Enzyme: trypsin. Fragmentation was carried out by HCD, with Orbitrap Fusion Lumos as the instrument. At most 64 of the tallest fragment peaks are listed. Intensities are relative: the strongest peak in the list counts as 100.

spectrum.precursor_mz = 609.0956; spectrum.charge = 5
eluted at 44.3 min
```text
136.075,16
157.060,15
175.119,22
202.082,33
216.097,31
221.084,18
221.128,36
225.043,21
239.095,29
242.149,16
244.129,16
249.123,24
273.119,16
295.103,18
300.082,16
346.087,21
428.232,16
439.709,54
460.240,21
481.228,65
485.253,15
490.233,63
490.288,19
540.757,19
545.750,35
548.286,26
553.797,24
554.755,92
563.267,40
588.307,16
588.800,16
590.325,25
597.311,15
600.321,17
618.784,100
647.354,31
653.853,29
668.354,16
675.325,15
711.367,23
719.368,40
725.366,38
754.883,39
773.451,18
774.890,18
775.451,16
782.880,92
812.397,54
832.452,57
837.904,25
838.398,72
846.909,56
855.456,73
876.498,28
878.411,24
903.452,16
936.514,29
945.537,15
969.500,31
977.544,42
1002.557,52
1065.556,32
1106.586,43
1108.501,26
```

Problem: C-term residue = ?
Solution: R (arginine).

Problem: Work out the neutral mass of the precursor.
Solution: 3040.442 Da, where the mass equals 5 times (m/z − 1.00728).

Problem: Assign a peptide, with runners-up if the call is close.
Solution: RPVHGESDTEQLQDDDIETTKVEMLR
Posterior probability: 99%
Other contenders: nothing close

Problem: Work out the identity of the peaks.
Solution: {"y1": 175.119, "int. QL": 242.149, "int. DDD": 346.087, "b8²⁺": 439.709, "int. ETTK": 460.240, "b9-H2O²⁺": 481.228, "b9²⁺": 490.233, "b4": 490.288, "b10-H2O²⁺": 545.750, "y4": 548.286, "y9²⁺": 553.797, "b10²⁺": 554.755, "b11²⁺": 618.784, "y5": 647.354, "b12²⁺": 675.325, "y12²⁺": 725.366, "y6": 775.451, "y13²⁺": 782.880, "y14-H2O²⁺": 837.904, "y14-NH3²⁺": 838.398, "y14²⁺": 846.909, "y7": 876.498, "b8": 878.411, "y15²⁺": 903.452, "y8": 977.544, "y9": 1106.586, "b10": 1108.501}

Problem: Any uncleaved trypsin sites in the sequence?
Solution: 1 altogether: after K21.

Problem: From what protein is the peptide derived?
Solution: Nuclear pore complex protein Nup85 (NUP85, Q9BW27), residues 611 to 636.

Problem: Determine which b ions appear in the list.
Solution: b4, b8, b9, b10, b11 and b12.

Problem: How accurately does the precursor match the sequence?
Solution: We calculate m/z 609.0954, so the error is +0.3 ppm.